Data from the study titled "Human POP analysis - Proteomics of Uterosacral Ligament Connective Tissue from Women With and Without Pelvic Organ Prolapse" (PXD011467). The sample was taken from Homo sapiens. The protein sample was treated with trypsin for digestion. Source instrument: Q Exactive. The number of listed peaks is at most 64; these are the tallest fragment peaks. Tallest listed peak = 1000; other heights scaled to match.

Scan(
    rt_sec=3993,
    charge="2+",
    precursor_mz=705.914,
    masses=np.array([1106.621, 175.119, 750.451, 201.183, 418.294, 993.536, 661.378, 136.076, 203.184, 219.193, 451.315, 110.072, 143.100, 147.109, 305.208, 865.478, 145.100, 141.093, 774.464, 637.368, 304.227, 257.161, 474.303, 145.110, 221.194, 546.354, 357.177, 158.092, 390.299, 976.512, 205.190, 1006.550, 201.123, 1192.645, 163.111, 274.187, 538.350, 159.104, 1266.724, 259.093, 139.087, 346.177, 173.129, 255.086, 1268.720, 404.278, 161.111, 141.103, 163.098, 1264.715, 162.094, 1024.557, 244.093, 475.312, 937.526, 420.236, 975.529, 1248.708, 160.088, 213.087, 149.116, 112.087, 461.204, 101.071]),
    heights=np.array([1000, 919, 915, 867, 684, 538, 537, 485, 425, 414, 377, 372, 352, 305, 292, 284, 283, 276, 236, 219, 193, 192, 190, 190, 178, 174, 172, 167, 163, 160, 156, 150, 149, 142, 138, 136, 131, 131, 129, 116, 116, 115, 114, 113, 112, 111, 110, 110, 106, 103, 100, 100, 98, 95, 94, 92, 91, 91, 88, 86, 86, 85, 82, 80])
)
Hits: {"(itraq8)-LQDLYSIVR": 0.99}
Modifications: an iTRAQ 8-plex tag on the N-terminus
Calculated monoisotopic mass: 1409.8185 Da
Bond coverage: 8 of 8
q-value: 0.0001
Protein: Collagen alpha-1(XVIII) chain (COL18A1, P39060)
Protein positions: 1625-1633
Species: Homo sapiens
Observed mass: 1409.813 Da
Order taken from the database: none
Peaks accounted for:
mz,ion
101.071,Imm-Q
112.087,Imm-R-NH3
136.076,Imm-Y
158.092,y1-NH3
173.129,internal SI-CO
175.119,y1
201.123,internal SI
244.093,internal QD
257.161,y2-NH3
274.187,y2
357.177,internal QDL
390.299,a1
418.294,b1
474.303,y4
546.354,b2
637.368,y5
661.378,b3
750.451,y6
774.464,b4
865.478,y7
937.526,b5
975.529,y8-H2O
976.512,y8-NH3
993.536,y8
1006.550,b6-H2O
1024.557,b6